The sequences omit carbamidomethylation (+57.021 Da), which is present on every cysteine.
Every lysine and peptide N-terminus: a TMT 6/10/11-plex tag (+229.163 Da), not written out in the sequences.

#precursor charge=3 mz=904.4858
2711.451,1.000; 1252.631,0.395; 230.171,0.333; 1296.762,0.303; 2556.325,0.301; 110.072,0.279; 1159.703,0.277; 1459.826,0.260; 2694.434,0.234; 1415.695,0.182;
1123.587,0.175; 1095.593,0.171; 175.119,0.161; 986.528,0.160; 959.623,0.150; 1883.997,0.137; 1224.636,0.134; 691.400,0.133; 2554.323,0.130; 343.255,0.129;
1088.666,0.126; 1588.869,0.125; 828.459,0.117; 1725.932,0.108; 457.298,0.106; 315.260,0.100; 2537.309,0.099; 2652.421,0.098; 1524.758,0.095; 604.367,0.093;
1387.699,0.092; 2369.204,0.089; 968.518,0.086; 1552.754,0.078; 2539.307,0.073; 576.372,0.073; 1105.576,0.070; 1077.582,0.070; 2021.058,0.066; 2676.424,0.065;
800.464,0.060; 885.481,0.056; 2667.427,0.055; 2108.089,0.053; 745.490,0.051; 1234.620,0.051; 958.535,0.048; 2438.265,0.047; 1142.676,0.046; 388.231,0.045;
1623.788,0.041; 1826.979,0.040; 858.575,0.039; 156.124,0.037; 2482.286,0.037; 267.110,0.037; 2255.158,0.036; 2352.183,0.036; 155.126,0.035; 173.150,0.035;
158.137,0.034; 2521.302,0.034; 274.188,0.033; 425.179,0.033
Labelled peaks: 175.119 [y_1 +R] | 274.188 [y_2 +V] | 388.231 [y_3 +N] | 745.490 [y_4 +K] | 858.575 [y_5 +I] | 959.623 [y_6 +T] | 1088.666 [y_7 +E] | 1159.703 [y_8 +A] | 1296.762 [y_9 +H] | 1459.826 [y_10 +Y] | 1588.869 [y_11 +E] | 1725.932 [y_12 +H] | 1826.979 [y_13 +T] | 1883.997 [y_14 +G] | 2021.058 [y_15 +H] | 2108.089 [y_16 +S] | 2255.158 [y_17 +F] | 2369.204 [y_18 +N] | 343.255 [b_1 +L] | 457.298 [b_2 +N] | 604.367 [b_3 +F] | 691.400 [b_4 +S] | 828.459 [b_5 +H] | 885.481 [b_6 +G] | 986.528 [b_7 +T] | 1123.587 [b_8 +H] | 1252.631 [b_9 +E] | 1415.695 [b_10 +Y] | 1552.754 [b_11 +H] | 1623.788 [b_12 +A] | 2438.265 [b_17] | 1142.676 [y_8-NH3] | 2352.183 [y_18-NH3] | 968.518 [b_7-H2O] | 1105.576 [b_8-H2O] | 1234.620 [b_9-H2O] | 315.260 [a_1] | 576.372 [a_3] | 800.464 [a_5] | 958.535 [a_7] | 1095.593 [a_8] | 1224.636 [a_9] | 1387.699 [a_10] | 1524.758 [a_11] | 2711.451 [precursor] | 267.110 [int HE] | 425.179 [int GTHE] | 110.072 [imm. H] | 230.171 [cleaved tag]
Putative peptide: LNFSHGTHEYHAETIKNVR
Assignment confidence: 99%
Modified residues: only the fixed ones
Formula: C115[13C]8H189N33[15N]2O34
Explained intensity: 83%
Bonds covered: 18 of 18
Taxon: Homo sapiens
Neutral mass: 2710.436 Da

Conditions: Sample organism: Homo sapiens. The sample: strain: iPSC line with NKX2-1 GFP and SFTPC tdTomato reporters; material: iPSC-derived alveolar epithelial type 2 cells; genotype: doxycycline-inducible KRAS G12D in AAVS1; extract: whole proteome; tmt mix: doxycycline vs vehicle. The peptides come from proteins digested with trypsin. Measurements were performed with Q Exactive HF-X as the instrument. Fragment peaks have been charge-reduced to 1+ wherever their charge could be determined.